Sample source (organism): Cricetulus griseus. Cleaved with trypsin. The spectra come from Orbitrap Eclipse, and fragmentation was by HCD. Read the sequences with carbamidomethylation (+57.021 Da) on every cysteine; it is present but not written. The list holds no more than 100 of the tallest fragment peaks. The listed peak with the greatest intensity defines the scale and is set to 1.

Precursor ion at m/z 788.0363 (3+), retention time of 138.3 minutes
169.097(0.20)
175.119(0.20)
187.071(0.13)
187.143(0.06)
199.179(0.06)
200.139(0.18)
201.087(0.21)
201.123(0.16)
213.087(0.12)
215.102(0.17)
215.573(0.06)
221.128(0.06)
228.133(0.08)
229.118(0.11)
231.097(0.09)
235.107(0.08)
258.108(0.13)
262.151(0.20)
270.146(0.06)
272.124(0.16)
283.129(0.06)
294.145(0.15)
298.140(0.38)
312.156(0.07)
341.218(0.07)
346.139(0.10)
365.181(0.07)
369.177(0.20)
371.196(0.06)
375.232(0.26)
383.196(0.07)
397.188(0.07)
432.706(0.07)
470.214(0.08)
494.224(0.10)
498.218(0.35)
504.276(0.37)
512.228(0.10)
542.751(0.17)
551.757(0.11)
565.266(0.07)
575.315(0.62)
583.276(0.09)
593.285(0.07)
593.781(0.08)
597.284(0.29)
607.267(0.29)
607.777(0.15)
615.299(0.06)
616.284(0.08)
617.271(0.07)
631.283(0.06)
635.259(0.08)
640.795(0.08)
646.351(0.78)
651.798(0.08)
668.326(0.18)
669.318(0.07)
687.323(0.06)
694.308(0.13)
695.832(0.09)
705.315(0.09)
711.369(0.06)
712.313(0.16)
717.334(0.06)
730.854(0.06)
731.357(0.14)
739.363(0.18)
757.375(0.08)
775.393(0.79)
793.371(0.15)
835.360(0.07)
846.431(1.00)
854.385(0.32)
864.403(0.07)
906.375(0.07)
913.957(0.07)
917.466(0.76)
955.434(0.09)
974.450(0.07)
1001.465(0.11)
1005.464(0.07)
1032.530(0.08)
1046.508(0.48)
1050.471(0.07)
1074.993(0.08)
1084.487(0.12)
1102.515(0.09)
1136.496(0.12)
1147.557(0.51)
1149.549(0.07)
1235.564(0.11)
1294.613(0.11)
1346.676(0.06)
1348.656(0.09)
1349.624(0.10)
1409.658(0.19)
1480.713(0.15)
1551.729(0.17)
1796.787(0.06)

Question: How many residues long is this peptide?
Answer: 23 residues in total.

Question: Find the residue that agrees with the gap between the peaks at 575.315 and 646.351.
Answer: The step is 71.036; alanine (A) has residue mass 71.037 and matches it.

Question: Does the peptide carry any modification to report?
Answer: Yes - acetylation on the N-terminus.

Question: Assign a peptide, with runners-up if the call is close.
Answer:
* [Acetyl]-ATPAEAEVAADFTEAAEAAELSR (0.99)

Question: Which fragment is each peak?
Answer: 169.097 (int. PA), 175.119 (y1), 187.071 (int. AD), 201.087 (int. AE), 201.123 (int. LS), 213.087 (int. TE-18), 215.102 (b2), 229.118 (int. EV), 231.097 (int. TE), 258.108 (int. AAD), 262.151 (y2), 270.146 (int. TPA), 272.124 (int. AEA), 294.145 (b3-18), 298.140 (int. PAE), 312.156 (b3), 365.181 (b4-18), 369.177 (int. PAEA), 375.232 (y3), 383.196 (b4), 494.224 (b5-18), 498.218 (int. PAEAE), 504.276 (y4), 512.228 (b5), 565.266 (b6-18), 575.315 (y5), 583.276 (b6), 597.284 (int. PAEAEV), 646.351 (y6), 694.308 (b7-18), 712.313 (b7), 757.375 (y7-18), 775.393 (y7), 793.371 (b8-18), 846.431 (y8), 864.403 (b9-18), 917.466 (y9), 1046.508 (y10), 1050.471 (b11-18), 1147.557 (y11), 1294.613 (y12), 1409.658 (y13), 1551.729 (y15)

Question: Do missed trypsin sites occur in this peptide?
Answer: The peptide contains none.

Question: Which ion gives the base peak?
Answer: The m/z 846.431 peak is y8, meaning the last 8 residues (AEAAELSR), charge 1+.

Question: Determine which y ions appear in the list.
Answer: y1, y2, y3, y4, y5, y6, y7, y8, y9, y10, y11, y12, y13 and y15.

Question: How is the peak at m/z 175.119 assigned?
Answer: The peak at m/z 175.119 is y1: the last residue (R), charge 1+.